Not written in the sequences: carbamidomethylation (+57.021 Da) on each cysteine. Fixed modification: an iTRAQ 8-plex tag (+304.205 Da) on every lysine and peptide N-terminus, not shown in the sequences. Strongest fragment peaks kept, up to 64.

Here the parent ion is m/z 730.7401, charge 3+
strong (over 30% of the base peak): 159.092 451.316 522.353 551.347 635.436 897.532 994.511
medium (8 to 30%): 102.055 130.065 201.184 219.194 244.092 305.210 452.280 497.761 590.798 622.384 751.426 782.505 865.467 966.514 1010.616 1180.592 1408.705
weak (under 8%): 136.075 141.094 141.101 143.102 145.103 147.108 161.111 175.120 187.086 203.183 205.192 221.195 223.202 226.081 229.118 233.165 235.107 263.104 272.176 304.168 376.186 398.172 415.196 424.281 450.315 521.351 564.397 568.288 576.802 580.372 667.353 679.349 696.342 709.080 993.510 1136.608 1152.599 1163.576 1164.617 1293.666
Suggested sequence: FVAENEWIDFLAK
Posterior probability: 99%
Other possibilities: none in contention
PTMs: only the fixed ones | Molecular formula: C90[13C]14H156N22[15N]2O27 | Monoisotopic mass: 2189.1982 Da | Intensity explained: 76% | Bond coverage: 12 of 12 | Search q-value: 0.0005 | Species: Phaeodactylum tricornutum | Observed mass: 2189.198 Da
Fragment assignments: 994.511 (b6), 159.092 (Imm-W), 522.353 (y2), 451.316 (y1), 897.532 (y5), 635.436 (y3), 551.347 (b2), 1180.592 (b7), 751.426 (b4), 452.280 (b1), 865.467 (b5), 1408.705 (b9), 622.384 (b3), 782.505 (y4), 1010.616 (y6), 305.210 (tag ion), 244.092 (int(EN)), 966.514 (a6), 102.055 (Imm-E), 1152.599 (a7), 415.196 (int(WID)), 229.118 (int(ID)), 235.107 (int(DF-CO)), 376.186 (int(IDF)), 263.104 (int(DF)), 1293.666 (b8), 226.081 (int(EN-H2O)), 424.281 (a1)

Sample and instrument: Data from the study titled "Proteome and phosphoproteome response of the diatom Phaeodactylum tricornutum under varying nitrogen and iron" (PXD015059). The biological material was derived from Phaeodactylum tricornutum. Experimental condition: material: cells. Protease for the digest: trypsin. Mass spectrometer: LTQ Orbitrap Velos.